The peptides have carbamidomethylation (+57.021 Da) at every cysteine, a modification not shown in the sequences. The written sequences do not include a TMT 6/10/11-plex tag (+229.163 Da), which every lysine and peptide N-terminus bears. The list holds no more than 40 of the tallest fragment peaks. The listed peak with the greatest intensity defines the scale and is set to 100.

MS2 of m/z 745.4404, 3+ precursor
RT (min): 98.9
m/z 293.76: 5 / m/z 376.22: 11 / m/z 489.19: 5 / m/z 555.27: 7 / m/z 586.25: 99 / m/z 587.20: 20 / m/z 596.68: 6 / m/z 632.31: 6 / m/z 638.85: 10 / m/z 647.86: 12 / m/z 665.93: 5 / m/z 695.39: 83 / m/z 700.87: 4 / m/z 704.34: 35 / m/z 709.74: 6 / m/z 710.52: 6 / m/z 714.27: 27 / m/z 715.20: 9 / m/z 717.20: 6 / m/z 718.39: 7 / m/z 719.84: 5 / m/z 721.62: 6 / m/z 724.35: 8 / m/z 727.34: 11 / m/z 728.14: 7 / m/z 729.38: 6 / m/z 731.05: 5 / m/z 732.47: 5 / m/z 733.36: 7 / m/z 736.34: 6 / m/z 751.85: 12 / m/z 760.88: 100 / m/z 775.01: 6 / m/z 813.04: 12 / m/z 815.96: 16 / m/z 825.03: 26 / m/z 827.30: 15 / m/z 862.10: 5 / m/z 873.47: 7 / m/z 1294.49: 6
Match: LLVYDTSDGTLLQPLK
P(correct): 0.99
Modified residues: only the fixed ones
Formula: C97[13C]8H174N20[15N]2O30
Theoretical neutral mass: 2233.2975 Da
Precursor error: +0.8 ppm
Intensity explained: 80%
Bonds covered: 8 of 15
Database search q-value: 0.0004
Protein match: Intraflagellar transport protein 122 homolog (Ift122, Q6NWV3)
Taxon: Mus musculus
Residues the ladder does not order: L1-V3, D5-T10
Marked peaks: y3++ (293.76), y1 (376.22), y2 (489.19), b3 (555.27), y3 (586.25), y3 iso1 (587.20), b10-H2O++ (638.85), b10++ (647.86), b11-H2O++ (695.39), b11++ (704.34), y4 (714.27), y4 iso1 (715.20), b4 (718.39), b12-H2O++ (751.85), b12++ (760.88), b13-H2O++ (815.96), b13++ (825.03), y5 (827.30), b14++ (873.47), b10 (1294.49)

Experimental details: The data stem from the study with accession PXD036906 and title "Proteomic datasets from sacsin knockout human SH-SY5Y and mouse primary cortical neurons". The sample material stems from Mus musculus. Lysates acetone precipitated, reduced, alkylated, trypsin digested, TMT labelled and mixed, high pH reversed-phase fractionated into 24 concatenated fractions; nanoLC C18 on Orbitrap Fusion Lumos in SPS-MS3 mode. Proteolytic enzyme: trypsin. Note that fragmentation was by CID. MS2 resolution: low (0.5 m/z tolerance).